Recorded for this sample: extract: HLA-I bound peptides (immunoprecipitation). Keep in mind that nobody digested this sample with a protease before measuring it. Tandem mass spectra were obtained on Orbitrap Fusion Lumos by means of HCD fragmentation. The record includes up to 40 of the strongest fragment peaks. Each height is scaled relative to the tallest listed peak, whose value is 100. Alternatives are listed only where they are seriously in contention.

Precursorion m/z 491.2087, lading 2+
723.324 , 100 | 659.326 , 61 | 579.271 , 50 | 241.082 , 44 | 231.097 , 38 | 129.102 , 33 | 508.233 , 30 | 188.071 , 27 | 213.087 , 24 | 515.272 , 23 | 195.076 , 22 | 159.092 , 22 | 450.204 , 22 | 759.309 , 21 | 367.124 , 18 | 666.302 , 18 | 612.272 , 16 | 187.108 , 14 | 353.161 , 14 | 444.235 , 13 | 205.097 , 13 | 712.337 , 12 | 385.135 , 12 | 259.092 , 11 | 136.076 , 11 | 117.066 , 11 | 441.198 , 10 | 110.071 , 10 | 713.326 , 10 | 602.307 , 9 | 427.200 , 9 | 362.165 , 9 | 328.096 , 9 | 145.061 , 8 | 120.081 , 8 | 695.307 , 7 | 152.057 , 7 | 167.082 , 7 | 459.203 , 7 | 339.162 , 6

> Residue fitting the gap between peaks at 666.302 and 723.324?
Difference 57.022, in line with glycine (G) (residue mass 57.021).

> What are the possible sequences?
EEGSARM(+15.99)W
Certainty: very high

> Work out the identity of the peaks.
723.32: y6, 659.33: y6-CH4SO, 579.27: y4, 241.08: b2-H2O, 231.10: a2, 508.23: y3, 515.27: y4-CH4SO, 159.09: W immonium, 759.31: b7-H2O, 666.30: y5, 612.27: b6-H2O, 353.16: y6-H2O^2, 444.24: y3-CH4SO, 205.10: y1, 385.14: b4-H2O, 259.09: b2, 117.07: int. GS-CO, 602.31: y5-CH4SO, 362.17: y6^2, 145.06: int. GS